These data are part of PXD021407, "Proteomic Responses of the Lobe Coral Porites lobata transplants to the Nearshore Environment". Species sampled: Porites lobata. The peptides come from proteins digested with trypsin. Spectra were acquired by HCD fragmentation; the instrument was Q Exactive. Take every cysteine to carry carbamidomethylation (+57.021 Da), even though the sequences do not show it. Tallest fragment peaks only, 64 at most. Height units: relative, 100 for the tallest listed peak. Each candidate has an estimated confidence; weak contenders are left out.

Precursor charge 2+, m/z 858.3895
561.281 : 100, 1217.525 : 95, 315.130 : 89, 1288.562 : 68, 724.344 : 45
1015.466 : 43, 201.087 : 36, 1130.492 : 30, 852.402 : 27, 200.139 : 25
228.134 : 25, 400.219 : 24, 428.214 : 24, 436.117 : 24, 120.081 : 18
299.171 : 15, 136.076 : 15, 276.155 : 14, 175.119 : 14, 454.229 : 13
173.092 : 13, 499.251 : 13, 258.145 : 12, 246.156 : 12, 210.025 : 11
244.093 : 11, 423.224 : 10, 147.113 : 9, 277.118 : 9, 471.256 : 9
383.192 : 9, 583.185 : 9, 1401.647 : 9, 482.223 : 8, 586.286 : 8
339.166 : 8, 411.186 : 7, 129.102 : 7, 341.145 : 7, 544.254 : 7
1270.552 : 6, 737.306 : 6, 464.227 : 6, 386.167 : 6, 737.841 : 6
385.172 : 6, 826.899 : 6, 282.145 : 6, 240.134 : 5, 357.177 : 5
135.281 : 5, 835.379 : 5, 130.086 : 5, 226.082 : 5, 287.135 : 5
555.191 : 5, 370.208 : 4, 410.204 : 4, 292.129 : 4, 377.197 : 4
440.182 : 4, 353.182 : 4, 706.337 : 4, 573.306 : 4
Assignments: 175.119 [y1]; 246.156 [y2]; 377.197 [y3]; 464.227 [y4]; 561.281 [y5]; 724.344 [y6]; 852.402 [y7]; 1015.466 [y8]; 1130.492 [y9]; 1217.525 [y10]; 1288.562 [y11]; 1401.647 [y12]; 201.087 [b2]; 315.130 [b3]; 428.214 [b4]; 499.251 [b5]; 586.286 [b6]; 544.254 [y5-17]; 706.337 [y6-18]; 835.379 [y7-17]; 1270.552 [y11-18]; 410.204 [b4-18]; 411.186 [b4-17]; 482.223 [b5-17]; 173.092 [a2]; 287.135 [a3]; 400.219 [a4]; 471.256 [a5]; 200.139 [int(NL-28)]; 226.082 [int(EN-18)]; 228.134 [int(NL)]; 244.093 [int(EN)]; 292.129 [int(YQ)]; 299.171 [int(NLA)]; 339.166 [int(ENL-18)]; 357.177 [int(ENL)]; 136.076 [Y immonium]
Candidate peptides:
- AENLASDYQYPSMAR (99%)
Calculated monoisotopic mass: 1714.7621 Da; Intensity explained: 79%; Taxon: Porites lobata; Observed mass: 1714.764 Da; Residues whose order the peaks leave open: A1-E2